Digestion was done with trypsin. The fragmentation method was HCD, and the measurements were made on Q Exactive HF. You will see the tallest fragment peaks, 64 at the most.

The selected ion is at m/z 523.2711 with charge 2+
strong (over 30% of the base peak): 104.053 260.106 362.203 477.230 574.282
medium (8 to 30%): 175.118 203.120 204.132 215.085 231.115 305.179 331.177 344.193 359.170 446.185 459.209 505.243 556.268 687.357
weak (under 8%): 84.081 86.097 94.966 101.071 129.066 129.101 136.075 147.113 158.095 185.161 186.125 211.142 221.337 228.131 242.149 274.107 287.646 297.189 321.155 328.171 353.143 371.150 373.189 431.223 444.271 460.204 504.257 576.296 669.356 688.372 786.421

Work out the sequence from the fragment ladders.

Since the precursor at m/z 523.2711 has charge 2+, its neutral mass is 1044.528 Da.

With water plus a proton (19.018) as the starting point, the y ladder from the C-terminus reads:
y1 147.113: +128.095 = K
y2 204.132: +57.019 = G
y3 305.179: +101.047 = T
y4 362.203: +57.024 = G
y5 477.230: +115.027 = tentatively D
y6 574.282: +97.052 = P
y7 687.357: +113.075 = L/I
y8 786.421: +99.064 = V
Step from the final y ion to the whole peptide (MH+): 259.11 = a gap consistent with C + R, or M + Q

b series, read from the N-terminus, beginning at a proton (1.007):
b ion 129.066: +128.059 = a gap consistent with Q, or A + G
b ion 260.106: +131.040 = M
b ion 359.170: +99.064 = V

What the steps support is (128.059 Da)MVLP(115.027 Da)GTGK; they leave the rest open. Leu and Ile weigh the same, so both are written L.

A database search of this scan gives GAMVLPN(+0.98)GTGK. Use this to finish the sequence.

Gap 128.059 -> GA (128.059)
Gap 115.027 -> N(+0.98) (115.027)
The peptide's calculated mass is 1044.527 Da.

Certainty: 99%
Marked peaks: imm K-NH3 (84.08) | imm L/I (86.10) | a2 (101.07) | imm M (104.05) | b2 (129.07) | y1-H2O (129.10) | y1 (147.11) | y2-H2O (186.13) | int MV-CO (203.12) | y2 (204.13) | int LP (211.14) | int MV (231.12) | b3 (260.11) | y6^2 (287.65) | y3 (305.18) | a4 (331.18) | y7^2 (344.19) | b4 (359.17) | y4 (362.20) | y5-NH3 (460.20) | y5 (477.23) | y6-H2O (556.27) | y6 (574.28) | y7-H2O (669.36) | y7 (687.36) | y8 (786.42)